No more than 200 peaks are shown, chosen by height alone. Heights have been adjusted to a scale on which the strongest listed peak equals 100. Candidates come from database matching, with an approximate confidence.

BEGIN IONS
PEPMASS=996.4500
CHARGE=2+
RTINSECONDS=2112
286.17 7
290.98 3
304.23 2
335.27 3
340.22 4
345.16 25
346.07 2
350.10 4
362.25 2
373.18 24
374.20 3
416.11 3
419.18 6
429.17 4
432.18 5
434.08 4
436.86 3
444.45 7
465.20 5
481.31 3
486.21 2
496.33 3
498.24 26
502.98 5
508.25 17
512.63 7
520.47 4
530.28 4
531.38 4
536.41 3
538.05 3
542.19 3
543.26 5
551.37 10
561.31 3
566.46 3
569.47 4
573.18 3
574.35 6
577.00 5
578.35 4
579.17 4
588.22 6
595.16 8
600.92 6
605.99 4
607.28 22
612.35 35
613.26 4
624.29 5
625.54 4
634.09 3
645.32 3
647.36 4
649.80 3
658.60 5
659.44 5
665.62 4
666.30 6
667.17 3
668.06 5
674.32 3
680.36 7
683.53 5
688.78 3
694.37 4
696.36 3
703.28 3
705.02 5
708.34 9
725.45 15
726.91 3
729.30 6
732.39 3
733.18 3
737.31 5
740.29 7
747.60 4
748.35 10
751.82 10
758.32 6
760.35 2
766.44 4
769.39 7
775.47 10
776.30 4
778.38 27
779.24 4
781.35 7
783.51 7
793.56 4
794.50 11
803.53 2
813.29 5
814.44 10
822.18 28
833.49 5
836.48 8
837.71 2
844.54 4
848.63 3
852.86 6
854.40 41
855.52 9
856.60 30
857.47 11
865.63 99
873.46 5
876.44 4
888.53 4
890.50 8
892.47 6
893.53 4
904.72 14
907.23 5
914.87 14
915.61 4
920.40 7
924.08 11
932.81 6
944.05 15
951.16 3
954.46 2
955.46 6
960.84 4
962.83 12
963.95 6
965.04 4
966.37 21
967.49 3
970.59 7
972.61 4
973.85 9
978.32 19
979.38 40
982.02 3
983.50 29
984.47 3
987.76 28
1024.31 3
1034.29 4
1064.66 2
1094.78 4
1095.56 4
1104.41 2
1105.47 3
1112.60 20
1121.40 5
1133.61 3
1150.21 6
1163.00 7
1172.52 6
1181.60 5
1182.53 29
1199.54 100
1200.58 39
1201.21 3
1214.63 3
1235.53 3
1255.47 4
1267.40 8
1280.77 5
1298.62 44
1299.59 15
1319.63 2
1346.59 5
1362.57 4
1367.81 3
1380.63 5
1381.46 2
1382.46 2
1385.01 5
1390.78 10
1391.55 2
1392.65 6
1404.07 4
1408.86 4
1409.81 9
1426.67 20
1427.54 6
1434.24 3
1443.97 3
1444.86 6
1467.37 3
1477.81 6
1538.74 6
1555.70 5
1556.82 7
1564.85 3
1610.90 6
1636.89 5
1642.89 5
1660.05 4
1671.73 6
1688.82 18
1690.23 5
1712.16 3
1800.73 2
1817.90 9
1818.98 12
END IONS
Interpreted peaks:
1199.54: y9
865.63: y14^2
1298.62: y10
854.40: y6
1200.58: y9+i
612.35: y4
856.60: y14-18^2
983.50: y7
1182.53: y9-17
822.18: y13^2
987.76: precursor-18^2
778.38: y12^2
498.24: y3
966.37: y7-17
1426.67: y11
1112.60: y8
1688.82: b14
1299.59: y10+i
725.45: y5
914.87: y15^2
1818.98: b15+i
775.47: b7-18
855.52: y6+i
708.34: y5-17
1817.90: b15
286.17: y2-18
1427.54: y11+i
666.30: a6
1671.73: b14-17
1538.74: y12-17
419.18: b4-18
1380.63: b12
1555.70: y12
694.37: b6
613.26: y4+i
350.10: b3
984.47: y7+i
967.49: y7-17+i
1800.73: b15-17
304.23: y2
1381.46: b12+i
Sequence: YVSSEQVSEEEINH[Carbamidomethyl]ER
P(correct): 85%
Other contenders: YVSSEQVSEEEINHE[Carbamidomethyl]R (5%)
Same sequence; the site is what is uncertain.
PTMs: carbamidomethylation on H14
Calculated monoisotopic mass: 1990.8868 Da
Matched intensity: 47%
Bond coverage: 15 of 15
Organism: Staphylococcus aureus
Precursor neutral mass: 1990.885 Da
Order not shown by the fragments: none

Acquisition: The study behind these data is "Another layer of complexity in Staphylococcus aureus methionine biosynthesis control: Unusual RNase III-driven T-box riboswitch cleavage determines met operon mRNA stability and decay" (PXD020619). The sample derives from Staphylococcus aureus subsp. aureus str. Newman. Conditions of this sample: strain: Newman; material: cells; medium: chemically defined medium without methionine; treatment: methionine addition after methionine deprivation; dose: 10 mM methionine; time: 60 min after methionine addition; method: Orbitrap Elite, label-free. Protein digestion was performed with trypsin. Acquired with CID fragmentation. MS2 resolution: low (0.5 m/z tolerance).